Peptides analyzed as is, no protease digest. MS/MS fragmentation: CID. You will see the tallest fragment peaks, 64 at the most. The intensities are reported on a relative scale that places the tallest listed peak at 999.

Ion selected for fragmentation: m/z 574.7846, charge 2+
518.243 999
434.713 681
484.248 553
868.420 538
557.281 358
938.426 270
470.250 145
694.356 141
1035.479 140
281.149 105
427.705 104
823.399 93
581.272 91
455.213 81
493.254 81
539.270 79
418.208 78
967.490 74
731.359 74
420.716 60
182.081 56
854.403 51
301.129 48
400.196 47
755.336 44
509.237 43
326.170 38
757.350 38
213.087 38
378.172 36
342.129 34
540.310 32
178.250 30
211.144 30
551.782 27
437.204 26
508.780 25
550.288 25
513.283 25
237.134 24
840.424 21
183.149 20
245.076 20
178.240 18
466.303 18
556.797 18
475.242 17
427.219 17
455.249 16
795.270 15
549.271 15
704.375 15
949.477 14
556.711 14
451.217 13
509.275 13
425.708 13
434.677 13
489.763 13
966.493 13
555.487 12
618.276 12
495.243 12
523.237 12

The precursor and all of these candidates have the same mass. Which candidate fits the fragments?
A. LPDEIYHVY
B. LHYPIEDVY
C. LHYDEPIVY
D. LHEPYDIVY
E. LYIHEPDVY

The answer is A, LPDEIYHVY.

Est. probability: 99%
Fragment matches: y1 at 182.08; y2 at 281.15; y3 at 418.21; y4 at 581.27; y5 at 694.36; y6 at 823.40; y7 at 938.43; y8 at 1035.48; y8²⁺ at 518.24; b2 at 211.14; b3 at 326.17; b4 at 455.21; b6 at 731.36; b7 at 868.42; b7²⁺ at 434.71; b8 at 967.49; b8²⁺ at 484.25; y3-H2O at 400.20; y8-H2O²⁺ at 509.24; b4-H2O at 437.20; b5-H2O at 550.29; b7-H2O²⁺ at 425.71; b8-H2O at 949.48; b8-H2O²⁺ at 475.24; a2 at 183.15; a4 at 427.22; a7 at 840.42; internal PD at 213.09; internal HV at 237.13; internal DE at 245.08; internal YH at 301.13; internal PDE at 342.13; internal IYHV at 513.28; internal PDEIY at 618.28; internal PDEIYH at 755.34